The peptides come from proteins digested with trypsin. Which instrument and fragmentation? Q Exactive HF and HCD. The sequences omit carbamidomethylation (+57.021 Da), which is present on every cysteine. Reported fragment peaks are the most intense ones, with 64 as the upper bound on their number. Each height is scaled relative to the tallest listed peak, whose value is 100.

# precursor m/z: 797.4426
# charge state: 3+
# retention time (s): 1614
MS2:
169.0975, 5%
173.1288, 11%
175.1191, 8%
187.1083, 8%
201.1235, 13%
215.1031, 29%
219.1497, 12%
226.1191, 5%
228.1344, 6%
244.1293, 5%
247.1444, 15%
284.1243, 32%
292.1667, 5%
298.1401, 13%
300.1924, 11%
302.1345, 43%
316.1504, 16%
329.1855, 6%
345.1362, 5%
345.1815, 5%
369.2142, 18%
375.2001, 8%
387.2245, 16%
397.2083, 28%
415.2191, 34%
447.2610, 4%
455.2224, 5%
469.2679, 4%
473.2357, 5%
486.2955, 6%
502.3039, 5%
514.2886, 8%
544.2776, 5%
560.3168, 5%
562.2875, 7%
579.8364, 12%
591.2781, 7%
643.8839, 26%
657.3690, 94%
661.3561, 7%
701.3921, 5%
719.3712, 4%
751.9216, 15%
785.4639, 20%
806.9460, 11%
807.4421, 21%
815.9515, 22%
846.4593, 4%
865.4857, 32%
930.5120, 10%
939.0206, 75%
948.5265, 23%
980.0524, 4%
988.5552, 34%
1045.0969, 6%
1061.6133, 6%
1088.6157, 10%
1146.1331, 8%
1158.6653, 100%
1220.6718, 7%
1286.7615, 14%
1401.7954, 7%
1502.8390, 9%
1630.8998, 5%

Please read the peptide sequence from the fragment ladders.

The neutral mass is 2389.306 Da for the 3+ precursor at m/z 797.4426.

y ladder as read from the C-terminus, with water plus a proton (19.018) as the base:
y1 175.1191: +156.1013 = R
y(n) 560.3168: +385.1977 = a gap of unknown composition
y(n) 657.3690: +97.0522 = P
y(n) 785.4639: +128.0949 = K
y(n) 948.5265: +163.0626 = Y
y(n) 1061.6133: +113.0868 = L/I
y(n) 1158.6653: +97.0520 = P
y(n) 1286.7615: +128.0962 = K
y(n) 1401.7954: +115.0339 = D
y(n) 1502.8390: +101.0436 = T
y(n) 1630.8998: +128.0608 = Q
Spacing between the final y ion and MH+: 759.41 = a gap of unknown composition

With a proton (1.007) as the starting point, the b ladder from the N-terminus reads:
b2 215.1031: +214.0958 = a gap consistent with D + V
b3 302.1345: +87.0314 = S
b4 415.2191: +113.0846 = L/I
b5 514.2886: +99.0695 = V
b6 661.3561: +147.0675 = F

Given the precursor mass, the b ion at 661.3561 and the y ion at 1630.8998 break bonds that are 99.06 apart: V

So far the sequence reads {214.0958}SLVFVQTDKPLYKP{385.1977}R, with masses in place of the unread parts. Any L could be I.

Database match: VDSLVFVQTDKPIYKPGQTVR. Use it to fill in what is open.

Gap 214.0958 -> VD (214.095)
Gap 385.1977 -> GQTV (385.196)
Total: 2389.301 Da calculated, 2389.306 Da from the precursor.

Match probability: 99%
Interpreted peaks: 175.1191 y1, 560.3168 y5, 657.3690 y6, 329.1855 y6²⁺, 785.4639 y7, 948.5265 y8, 1061.6133 y9, 1158.6653 y10, 579.8364 y10²⁺, 1286.7615 y11, 643.8839 y11²⁺, 1401.7954 y12, 701.3921 y12²⁺, 1502.8390 y13, 751.9216 y13²⁺, 1630.8998 y14, 815.9515 y14²⁺, 865.4857 y15²⁺, 939.0206 y16²⁺, 988.5552 y17²⁺, 1045.0969 y18²⁺, 1088.6157 y19²⁺, 1146.1331 y20²⁺, 215.1031 b2, 302.1345 b3, 415.2191 b4, 514.2886 b5, 661.3561 b6, 930.5120 y8-H2O, 806.9460 y14-H2O²⁺, 807.4421 y14-NH3²⁺, 284.1243 b3-H2O, 397.2083 b4-H2O, 187.1083 a2, 387.2245 a4, 486.2955 a5, 173.1288 int SL-CO, 201.1235 int SL, 219.1497 int VF-CO, 228.1344 int VQ, 244.1293 int DK, 247.1444 int VF, 292.1667 int YK, 298.1401 int DSL-H2O, 300.1924 int SLV, 316.1504 int DSL, 447.2610 int SLVF, 473.2357 int QTDK, 502.3039 int KPIY